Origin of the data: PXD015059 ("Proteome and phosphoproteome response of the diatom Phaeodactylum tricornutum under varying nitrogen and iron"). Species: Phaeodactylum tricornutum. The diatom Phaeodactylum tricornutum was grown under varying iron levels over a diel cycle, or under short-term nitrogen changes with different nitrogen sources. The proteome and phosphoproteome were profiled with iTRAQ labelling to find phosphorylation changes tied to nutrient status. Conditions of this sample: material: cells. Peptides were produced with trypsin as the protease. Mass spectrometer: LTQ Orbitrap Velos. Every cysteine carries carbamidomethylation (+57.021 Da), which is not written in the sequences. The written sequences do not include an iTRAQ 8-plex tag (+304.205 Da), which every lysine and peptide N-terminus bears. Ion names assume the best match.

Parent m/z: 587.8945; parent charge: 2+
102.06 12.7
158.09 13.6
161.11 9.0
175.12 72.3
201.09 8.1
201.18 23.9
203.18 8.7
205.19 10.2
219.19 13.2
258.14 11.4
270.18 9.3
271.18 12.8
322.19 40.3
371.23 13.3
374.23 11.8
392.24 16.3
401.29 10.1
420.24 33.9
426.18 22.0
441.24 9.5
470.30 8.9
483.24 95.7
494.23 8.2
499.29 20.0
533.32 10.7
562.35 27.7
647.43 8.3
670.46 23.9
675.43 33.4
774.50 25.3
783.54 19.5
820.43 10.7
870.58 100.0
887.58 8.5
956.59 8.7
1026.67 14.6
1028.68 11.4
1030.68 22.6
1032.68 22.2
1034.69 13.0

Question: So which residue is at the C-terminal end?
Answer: Arginine, i.e. R.

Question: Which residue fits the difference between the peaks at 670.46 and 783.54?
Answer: The distance between the peaks is 113.08, which fits the residue mass of leucine or isoleucine (L/I), 113.08.

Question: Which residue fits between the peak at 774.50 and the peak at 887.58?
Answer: The gap is 113.08, which matches leucine or isoleucine (L/I), residue mass 113.08.

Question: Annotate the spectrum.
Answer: 158.09 (y1-NH3), 175.12 (y1), 270.18 (internal GLV), 271.18 (y2-NH3), 392.24 (b1), 401.29 (y3), 562.35 (b3), 647.43 (a4), 670.46 (y6), 675.43 (b4), 774.50 (b5), 783.54 (y7), 887.58 (b6)

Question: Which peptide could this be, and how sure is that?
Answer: SLGLVLIR [0.99]

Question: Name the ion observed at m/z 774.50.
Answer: The ion observed at m/z 774.50 is b5. It represents the first 5 residues (SLGLV), charge 1+.

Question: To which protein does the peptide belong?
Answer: Sm protein B (PTTT1_LOCUS53492, A0A8J9TGD6), residues 67 to 74.

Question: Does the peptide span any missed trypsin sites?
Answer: No site was missed.